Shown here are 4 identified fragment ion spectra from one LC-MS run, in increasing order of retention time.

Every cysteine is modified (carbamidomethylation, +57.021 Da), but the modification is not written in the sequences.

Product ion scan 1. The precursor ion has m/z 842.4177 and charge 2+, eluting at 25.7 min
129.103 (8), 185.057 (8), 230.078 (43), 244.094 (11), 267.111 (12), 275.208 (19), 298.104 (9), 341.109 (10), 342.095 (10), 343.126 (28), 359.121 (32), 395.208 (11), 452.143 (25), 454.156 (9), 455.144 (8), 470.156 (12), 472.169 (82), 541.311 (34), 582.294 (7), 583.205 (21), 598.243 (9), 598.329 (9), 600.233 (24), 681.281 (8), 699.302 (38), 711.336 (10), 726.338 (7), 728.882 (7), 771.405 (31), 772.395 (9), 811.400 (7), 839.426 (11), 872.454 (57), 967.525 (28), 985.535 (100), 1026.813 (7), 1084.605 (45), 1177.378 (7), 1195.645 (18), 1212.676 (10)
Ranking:
  [Acetyl]-ADNEQVLTTEHEKK | 0.99
Ions assigned: 275.208 -> y2+ | 541.311 -> y4+ | 771.405 -> y6+ | 872.454 -> y7+ | 985.535 -> y8+ | 1084.605 -> y9+ | 1212.676 -> y10+ | 343.126 -> b3+ | 472.169 -> b4+ | 600.233 -> b5+ | 699.302 -> b6+ | 129.103 -> y1-H2O+ | 967.525 -> y8-H2O+ | 1195.645 -> y10-NH3+ | 598.329 -> y10-NH3++ | 454.156 -> b4-H2O+ | 455.144 -> b4-NH3+ | 583.205 -> b5-NH3+ | 681.281 -> b6-H2O+ | 230.078 -> internal-DN | 244.094 -> internal-NE | 267.111 -> internal-EH | 341.109 -> internal-DNE-H2O | 359.121 -> internal-DNE | 395.208 -> internal-HEK

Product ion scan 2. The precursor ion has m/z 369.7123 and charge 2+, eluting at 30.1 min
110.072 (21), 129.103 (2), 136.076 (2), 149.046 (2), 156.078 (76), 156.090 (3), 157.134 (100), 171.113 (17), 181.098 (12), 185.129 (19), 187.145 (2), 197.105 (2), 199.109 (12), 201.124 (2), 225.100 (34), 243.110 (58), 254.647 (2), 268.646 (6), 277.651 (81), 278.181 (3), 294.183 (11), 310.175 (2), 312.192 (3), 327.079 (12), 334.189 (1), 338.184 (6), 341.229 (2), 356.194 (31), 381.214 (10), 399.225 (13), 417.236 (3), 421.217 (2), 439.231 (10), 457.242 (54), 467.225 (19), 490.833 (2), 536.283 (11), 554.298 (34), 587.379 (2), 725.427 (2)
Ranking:
  ALPTLSH | 0.99
Ions assigned: 156.078 -> y1+ | 243.110 -> y2+ | 356.194 -> y3+ | 457.242 -> y4+ | 554.298 -> y5+ | 277.651 -> y5++ | 185.129 -> b2+ | 225.100 -> y2-H2O+ | 338.184 -> y3-H2O+ | 439.231 -> y4-H2O+ | 536.283 -> y5-H2O+ | 268.646 -> y5-H2O++ | 157.134 -> a2+ | 171.113 -> internal-PT-CO | 181.098 -> internal-PT-H2O | 199.109 -> internal-PT | 201.124 -> internal-LS | 294.183 -> internal-LPT-H2O | 312.192 -> internal-LPT | 399.225 -> internal-PTLS | 110.072 -> H immonium

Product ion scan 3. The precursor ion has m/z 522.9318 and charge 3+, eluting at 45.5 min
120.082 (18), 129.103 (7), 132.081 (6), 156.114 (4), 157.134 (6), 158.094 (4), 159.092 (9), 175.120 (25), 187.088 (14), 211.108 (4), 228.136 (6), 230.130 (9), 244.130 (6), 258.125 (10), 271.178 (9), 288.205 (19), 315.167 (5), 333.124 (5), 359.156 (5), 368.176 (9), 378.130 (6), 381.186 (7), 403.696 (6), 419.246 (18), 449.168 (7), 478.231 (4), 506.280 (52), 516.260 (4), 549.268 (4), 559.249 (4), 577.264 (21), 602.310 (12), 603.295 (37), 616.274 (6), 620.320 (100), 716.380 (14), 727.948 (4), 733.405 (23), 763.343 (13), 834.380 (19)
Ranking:
  AWKDDFALNSMLR | 0.99
Ions assigned: 175.120 -> y1+ | 288.205 -> y2+ | 419.246 -> y3+ | 506.280 -> y4+ | 620.320 -> y5+ | 733.405 -> y6+ | 258.125 -> b2+ | 616.274 -> b5+ | 763.343 -> b6+ | 834.380 -> b7+ | 158.094 -> y1-NH3+ | 271.178 -> y2-NH3+ | 602.310 -> y5-H2O+ | 603.295 -> y5-NH3+ | 716.380 -> y6-NH3+ | 230.130 -> a2+ | 228.136 -> internal-LN | 244.130 -> internal-KD | 315.167 -> internal-LNS | 333.124 -> internal-NSM | 359.156 -> internal-KDD | 378.130 -> internal-DDF | 449.168 -> internal-DDFA | 120.082 -> F immonium | 159.092 -> W immonium

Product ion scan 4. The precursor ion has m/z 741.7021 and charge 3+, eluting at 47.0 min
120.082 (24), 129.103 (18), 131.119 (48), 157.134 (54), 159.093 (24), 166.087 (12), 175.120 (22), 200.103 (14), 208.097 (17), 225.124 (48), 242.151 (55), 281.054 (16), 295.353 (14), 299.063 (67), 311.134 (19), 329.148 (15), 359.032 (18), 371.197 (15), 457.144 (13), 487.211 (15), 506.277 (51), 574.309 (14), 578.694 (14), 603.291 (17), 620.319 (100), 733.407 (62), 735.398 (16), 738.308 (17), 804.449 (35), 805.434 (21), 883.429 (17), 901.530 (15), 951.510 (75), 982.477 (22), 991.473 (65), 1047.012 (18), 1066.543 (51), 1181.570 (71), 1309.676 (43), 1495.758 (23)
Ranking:
  IQEAQSAWKDDFALNSMLR | 0.99
Ions assigned: 175.120 -> y1+ | 506.277 -> y4+ | 620.319 -> y5+ | 733.407 -> y6+ | 804.449 -> y7+ | 951.510 -> y8+ | 1066.543 -> y9+ | 1181.570 -> y10+ | 1309.676 -> y11+ | 1495.758 -> y12+ | 991.473 -> y17++ | 242.151 -> b2+ | 371.197 -> b3+ | 603.291 -> y5-NH3+ | 982.477 -> y17-H2O++ | 1047.012 -> y18-NH3++ | 225.124 -> b2-NH3+ | 200.103 -> internal-AQ | 311.134 -> internal-QEA-H2O | 329.148 -> internal-QEA | 120.082 -> F immonium | 159.093 -> W immonium

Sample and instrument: Sampled organism(s): Homo sapiens. The experiment used HCD for fragmentation.